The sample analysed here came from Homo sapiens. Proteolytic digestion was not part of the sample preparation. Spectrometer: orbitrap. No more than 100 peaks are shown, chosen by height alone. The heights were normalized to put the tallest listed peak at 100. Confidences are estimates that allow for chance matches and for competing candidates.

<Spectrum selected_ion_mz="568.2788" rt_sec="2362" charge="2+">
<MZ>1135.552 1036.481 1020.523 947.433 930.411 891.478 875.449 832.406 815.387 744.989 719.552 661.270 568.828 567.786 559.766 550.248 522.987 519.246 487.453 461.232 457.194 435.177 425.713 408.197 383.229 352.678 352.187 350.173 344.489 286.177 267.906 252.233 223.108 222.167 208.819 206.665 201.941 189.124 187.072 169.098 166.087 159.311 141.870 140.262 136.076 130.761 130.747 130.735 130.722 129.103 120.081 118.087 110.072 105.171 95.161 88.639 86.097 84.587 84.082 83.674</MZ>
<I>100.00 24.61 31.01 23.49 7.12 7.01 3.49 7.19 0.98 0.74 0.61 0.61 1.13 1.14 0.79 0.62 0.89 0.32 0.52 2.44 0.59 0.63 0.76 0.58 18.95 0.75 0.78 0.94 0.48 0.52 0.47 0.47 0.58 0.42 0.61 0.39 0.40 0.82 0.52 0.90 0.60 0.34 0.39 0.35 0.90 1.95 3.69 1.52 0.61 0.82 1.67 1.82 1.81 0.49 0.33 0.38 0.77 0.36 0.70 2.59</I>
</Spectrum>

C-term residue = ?
It is valine (V).

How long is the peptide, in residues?
Its length is 9 residues.

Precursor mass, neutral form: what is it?
That works out to 1134.543 Da: (m/z − 1.00728) × 2.

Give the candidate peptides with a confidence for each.
DERRFQDAV (prob. 99%)

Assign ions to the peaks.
{"1135.552": "parent", "1020.523": "y8", "947.433": "b7", "832.406": "b6", "930.411": "b7-17", "891.478": "y7", "118.087": "y1", "120.081": "imm(F)", "815.387": "b6-17", "189.124": "y2", "559.766": "parent-17^2", "352.678": "b5^2", "408.197": "b6-17^2"}

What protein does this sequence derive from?
ATP-dependent 6-phosphofructokinase, platelet type (PFKP, Q01813), residues 372 to 380.